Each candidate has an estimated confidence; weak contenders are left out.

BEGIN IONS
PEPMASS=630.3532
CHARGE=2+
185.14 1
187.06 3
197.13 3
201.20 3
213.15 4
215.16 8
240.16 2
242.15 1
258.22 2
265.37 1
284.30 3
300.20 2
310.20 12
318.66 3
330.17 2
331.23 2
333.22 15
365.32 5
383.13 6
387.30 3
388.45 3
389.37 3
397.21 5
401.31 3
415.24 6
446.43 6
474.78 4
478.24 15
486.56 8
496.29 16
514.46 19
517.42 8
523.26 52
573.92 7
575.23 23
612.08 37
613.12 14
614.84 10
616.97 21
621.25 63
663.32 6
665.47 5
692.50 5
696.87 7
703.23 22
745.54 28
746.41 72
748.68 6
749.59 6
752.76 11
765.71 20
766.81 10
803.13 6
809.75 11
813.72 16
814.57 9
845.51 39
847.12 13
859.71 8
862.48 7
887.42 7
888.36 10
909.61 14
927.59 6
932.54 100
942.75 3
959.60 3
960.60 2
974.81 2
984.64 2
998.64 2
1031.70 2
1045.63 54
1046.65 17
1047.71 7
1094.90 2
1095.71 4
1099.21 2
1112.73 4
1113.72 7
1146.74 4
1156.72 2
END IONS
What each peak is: {"y2": 333.22, "y3": 446.43, "y4": 517.42, "y6": 746.41, "y7": 845.51, "y8": 932.54, "y9": 1045.63, "y9++": 523.26, "y10": 1146.74, "y10++": 573.92, "b2": 215.16, "b4": 415.24, "b5": 514.46, "b9": 927.59, "b10": 1113.72, "b2-H2O": 197.13, "b3-H2O": 310.20, "b4-H2O": 397.21, "b5-H2O": 496.29, "b9-H2O": 909.61, "b10-H2O": 1095.71, "a4": 387.30, "precursor-H2O++": 621.25, "y9 M+1": 1046.65}
Plausible peptides:
1. LTISVDNAIWK (prob. 99%)
Mods: none; Chemical formula: C58H94N14O17; Calculated monoisotopic mass: 1258.6921 Da; Precursor mass error: -0.2 ppm; Share of listed intensity explained: 56%; Bonds covered: 9 of 10; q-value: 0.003; Observed mass: 1258.692 Da

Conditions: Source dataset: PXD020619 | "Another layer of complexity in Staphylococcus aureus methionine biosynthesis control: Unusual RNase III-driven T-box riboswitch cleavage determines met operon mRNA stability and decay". The sample was prepared from Staphylococcus aureus subsp. aureus str. Newman. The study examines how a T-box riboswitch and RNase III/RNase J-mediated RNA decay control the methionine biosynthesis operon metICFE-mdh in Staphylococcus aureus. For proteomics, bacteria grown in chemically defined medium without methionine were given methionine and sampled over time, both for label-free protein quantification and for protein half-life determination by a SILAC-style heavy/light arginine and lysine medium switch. The sample: strain: Newman; material: cells; medium: chemically defined medium without methionine; treatment: methionine addition after methionine deprivation; dose: 10 mM methionine. The digest was prepared with trypsin. Fragments were measured at unit resolution, so match them within 0.5 m/z.